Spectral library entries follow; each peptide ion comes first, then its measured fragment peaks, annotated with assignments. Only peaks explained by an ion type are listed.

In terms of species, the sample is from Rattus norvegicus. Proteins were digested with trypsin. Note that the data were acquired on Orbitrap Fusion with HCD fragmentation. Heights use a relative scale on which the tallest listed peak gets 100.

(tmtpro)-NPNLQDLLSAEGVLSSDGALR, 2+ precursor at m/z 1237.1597
158.092:5 = y1-NH3 / 175.119:23 = y1 / 212.103:8 = internal PN / 271.177:6 = y2-NH3 / 305.214:24 = cleaved tag / 325.187:4 = internal PNL /
357.177:5 = internal LQD / 391.262:19 = a1 / 399.236:4 = y4-NH3 / 416.262:81 = y4 / 419.257:100 = b1 / 453.246:5 = internal PNLQ /
516.310:6 = b2 / 531.288:5 = y5 / 568.272:6 = internal PNLQD / 602.358:4 = a3 / 618.319:4 = y6 / 630.352:20 = b3 /
705.352:10 = y7 / 715.442:6 = a4 / 743.436:11 = b4 / 818.438:6 = y8 / 871.495:6 = b5 / 974.525:21 = y10 /
986.521:20 = b6 / 1099.605:8 = b7 / 1103.569:4 = y11 / 1174.605:8 = y12 / 1212.687:4 = b8 / 1228.649:7 = parent-NH3++ /
1261.638:18 = y13 / 1374.719:7 = y14 / 1487.805:18 = y15 / 1602.837:5 = y16 / 1730.885:4 = y17 / 1843.968:4 = y18
Match confidence: 0.99

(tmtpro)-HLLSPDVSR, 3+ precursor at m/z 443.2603
157.097:12 = internal SP-CO / 157.108:4 = y1-H2O / 158.092:15 = y1-NH3 / 175.119:59 = y1 / 185.092:17 = internal SP / 187.108:11 = internal VS /
201.123:5 = internal LS / 213.087:51 = internal PD / 221.640:84 = b1++ / 245.125:27 = y2-NH3 / 262.151:18 = y2 / 278.182:11 = b2++ /
282.109:5 = internal SPD-H2O / 287.153:19 = y5++ / 300.119:36 = internal SPD / 305.215:47 = cleaved tag / 312.156:16 = internal PDV / 343.209:11 = y3-H2O /
344.193:7 = y3-NH3 / 361.219:100 = y3 / 399.188:10 = internal SPDV / 414.279:91 = a1 / 459.220:11 = y4-NH3 / 476.246:40 = y4 /
527.362:9 = a2 / 555.358:34 = b2 / 556.273:11 = y5-NH3 / 573.299:46 = y5 / 642.320:3 = y6-H2O / 660.331:42 = y6 /
755.405:4 = y7-H2O / 773.415:18 = y7 / 886.500:4 = y8
Match confidence: 0.99